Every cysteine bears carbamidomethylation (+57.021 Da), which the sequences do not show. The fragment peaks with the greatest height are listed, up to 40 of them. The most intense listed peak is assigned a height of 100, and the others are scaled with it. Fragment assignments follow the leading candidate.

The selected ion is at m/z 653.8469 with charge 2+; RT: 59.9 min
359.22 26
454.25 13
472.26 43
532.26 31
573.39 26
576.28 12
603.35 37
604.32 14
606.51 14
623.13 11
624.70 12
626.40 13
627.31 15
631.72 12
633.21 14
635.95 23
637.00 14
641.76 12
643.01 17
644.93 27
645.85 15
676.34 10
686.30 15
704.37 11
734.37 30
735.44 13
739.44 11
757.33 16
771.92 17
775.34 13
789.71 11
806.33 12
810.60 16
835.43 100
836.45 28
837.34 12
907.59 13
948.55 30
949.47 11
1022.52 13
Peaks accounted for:
359.22	b(4)
454.25	b(5)-H2O
472.26	b(5)
532.26	y(4)
573.39	b(6)
603.35	y(5)
604.32	y(5) M+1
644.93	prec-H2O(2+)
686.30	b(7)-H2O
704.37	b(7)
734.37	y(6)
735.44	y(6) M+1
757.33	b(8)-H2O
775.34	b(8)
835.43	y(7)
836.45	y(7) M+1
948.55	y(8)
949.47	y(8) M+1
Rank 1: SSALITMADIER [90%]
Modified residues: none | Elemental formula: C54H95N15O20S | Calculated monoisotopic mass: 1305.6599 Da | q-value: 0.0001

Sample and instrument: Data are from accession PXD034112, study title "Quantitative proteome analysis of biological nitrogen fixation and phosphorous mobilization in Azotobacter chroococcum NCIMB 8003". Sample details: organism: Azotobacter chroococcum; strain: NCIMB 8003; material: cells. The proteins had been digested by trypsin. Mass spectrometer: Orbitrap Fusion. Fragmentation method: CID. Expect fragment mass errors of up to 0.5 m/z.